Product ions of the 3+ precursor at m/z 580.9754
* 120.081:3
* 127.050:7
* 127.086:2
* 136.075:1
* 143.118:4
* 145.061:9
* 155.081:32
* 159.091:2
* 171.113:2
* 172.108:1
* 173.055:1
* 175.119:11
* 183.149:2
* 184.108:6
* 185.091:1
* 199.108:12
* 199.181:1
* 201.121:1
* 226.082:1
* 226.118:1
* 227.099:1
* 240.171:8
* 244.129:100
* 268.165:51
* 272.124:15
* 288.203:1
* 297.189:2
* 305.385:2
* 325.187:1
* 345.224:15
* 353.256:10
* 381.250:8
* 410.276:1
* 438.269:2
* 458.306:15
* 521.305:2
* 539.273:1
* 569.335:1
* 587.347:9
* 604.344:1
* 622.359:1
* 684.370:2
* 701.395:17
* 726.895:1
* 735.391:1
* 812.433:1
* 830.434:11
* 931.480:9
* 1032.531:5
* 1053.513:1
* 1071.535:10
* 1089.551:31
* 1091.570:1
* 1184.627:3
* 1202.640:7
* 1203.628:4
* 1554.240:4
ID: [Carbamidomethyl]-DVPGLLGTTENELGIR
How sure: 85%
Mods: carbamidomethylation on the N-terminus | Chemical formula: C74H125N21O27 | Backbone bonds with an ion: 13 of 15 | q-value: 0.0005 | Stretches of unproven order: P3-L5
Identified fragments:
mz,ion
127.086,int(PG-CO)
143.118,int(GL-CO)
145.061,a1+
155.081,int(PG)
171.113,int(GL)
173.055,b1+
175.119,y1+
244.129,a2+
268.165,int(PGL)
272.124,b2+
288.203,y2+
345.224,y3+
381.250,int(PGLL)
438.269,int(PGLLG)
458.306,y4+
539.273,b5+
569.335,y5-H2O+
587.347,y5+
684.370,y6-NH3+
701.395,y6+
726.895,y14-NH3++
735.391,y14++
812.433,y7-H2O+
830.434,y7+
931.480,y8+
1032.531,y9+
1071.535,y10-H2O+
1089.551,y10+
1184.627,y11-H2O+
1202.640,y11+

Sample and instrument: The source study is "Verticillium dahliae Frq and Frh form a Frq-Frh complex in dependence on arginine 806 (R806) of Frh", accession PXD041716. Organism: Verticillium dahliae JR2. The sample: strain: JR2; material: mycelium; medium: simulated xylem medium; time: 2 days; extract: GFP pull-down eluate. Proteins were subjected to digestion with trypsin. Data were collected on Q Exactive HF. Multiply charged fragments may be listed at their singly charged m/z, since the data were charge-deconvoluted.